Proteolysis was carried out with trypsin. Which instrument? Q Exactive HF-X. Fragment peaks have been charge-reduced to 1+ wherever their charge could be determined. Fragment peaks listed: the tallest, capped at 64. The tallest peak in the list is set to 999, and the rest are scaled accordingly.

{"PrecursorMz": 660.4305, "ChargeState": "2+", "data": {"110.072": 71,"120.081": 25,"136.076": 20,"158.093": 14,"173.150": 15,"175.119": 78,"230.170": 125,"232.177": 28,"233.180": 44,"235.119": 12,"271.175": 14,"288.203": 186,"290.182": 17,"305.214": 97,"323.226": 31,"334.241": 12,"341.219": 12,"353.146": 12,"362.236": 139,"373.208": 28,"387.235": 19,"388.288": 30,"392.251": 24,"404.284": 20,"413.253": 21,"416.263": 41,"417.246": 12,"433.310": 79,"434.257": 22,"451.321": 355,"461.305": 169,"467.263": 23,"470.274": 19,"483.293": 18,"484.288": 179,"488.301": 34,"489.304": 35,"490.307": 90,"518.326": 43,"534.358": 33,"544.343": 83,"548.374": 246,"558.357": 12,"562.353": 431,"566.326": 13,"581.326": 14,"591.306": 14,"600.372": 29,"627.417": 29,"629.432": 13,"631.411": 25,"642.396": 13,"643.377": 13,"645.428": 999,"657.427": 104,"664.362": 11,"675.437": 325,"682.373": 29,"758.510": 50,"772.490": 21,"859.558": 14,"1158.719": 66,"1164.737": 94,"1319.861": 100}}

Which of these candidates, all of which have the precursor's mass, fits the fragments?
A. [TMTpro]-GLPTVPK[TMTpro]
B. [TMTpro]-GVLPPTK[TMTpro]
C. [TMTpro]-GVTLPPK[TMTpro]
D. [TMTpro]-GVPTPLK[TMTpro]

C, which is [TMTpro]-GVTLPPK[TMTpro]. For the b and y ions, the match counts are 4 for A, 4 for B, 10 for C and 5 for D.

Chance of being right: 0.99
Fragment matches:
y3: 645.428
b3: 562.353
y1: 451.321
b4: 675.437
y2: 548.374
b2: 461.305
b1: 362.236
b4-H2O: 657.427
precursor: 1319.861
tag ion: 305.214
b3-H2O: 544.343
a2: 433.310
y4: 758.510
a3: 534.358
y3-H2O: 627.417
b5: 772.490
y5: 859.558
a1: 334.241